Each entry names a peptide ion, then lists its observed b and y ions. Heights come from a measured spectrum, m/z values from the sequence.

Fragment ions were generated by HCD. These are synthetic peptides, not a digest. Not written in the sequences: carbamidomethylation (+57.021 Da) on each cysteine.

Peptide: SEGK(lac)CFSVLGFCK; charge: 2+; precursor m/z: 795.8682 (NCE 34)
mz 217.082 | ab 999 | annotation b2
mz 511.233 | ab 602 | annotation y4
mz 540.755 | ab 462 | annotation b9(2+)
mz 147.113 | ab 454 | annotation y1
mz 274.103 | ab 190 | annotation b3
mz 474.219 | ab 145 | annotation b4

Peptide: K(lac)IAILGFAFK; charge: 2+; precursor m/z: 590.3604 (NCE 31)
mz 314.207 | ab 999 | annotation b2
mz 498.329 | ab 132 | annotation b4
mz 365.218 | ab 86 | annotation y3
mz 147.113 | ab 72 | annotation y1
mz 795.476 | ab 50 | annotation y7
mz 682.392 | ab 41 | annotation y6
mz 385.245 | ab 40 | annotation b3
mz 611.413 | ab 36 | annotation b5
mz 569.308 | ab 27 | annotation y5
mz 294.181 | ab 13 | annotation y2
mz 512.287 | ab 11 | annotation y4

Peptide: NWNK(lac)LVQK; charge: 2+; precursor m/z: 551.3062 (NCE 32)
mz 801.483 | ab 999 | annotation y6
mz 147.113 | ab 650 | annotation y1
mz 301.130 | ab 379 | annotation b2
mz 275.171 | ab 301 | annotation y2
mz 374.240 | ab 298 | annotation y3
mz 487.324 | ab 295 | annotation y4
mz 687.440 | ab 241 | annotation y5
mz 415.172 | ab 130 | annotation b3
mz 615.289 | ab 104 | annotation b4
mz 827.441 | ab 48 | annotation b6
mz 494.285 | ab 35 | annotation y7(2+)
mz 728.373 | ab 31 | annotation b5
mz 401.245 | ab 27 | annotation y6(2+)
mz 955.500 | ab 16 | annotation b7
mz 244.166 | ab 13 | annotation y4(2+)
mz 344.224 | ab 8 | annotation y5(2+)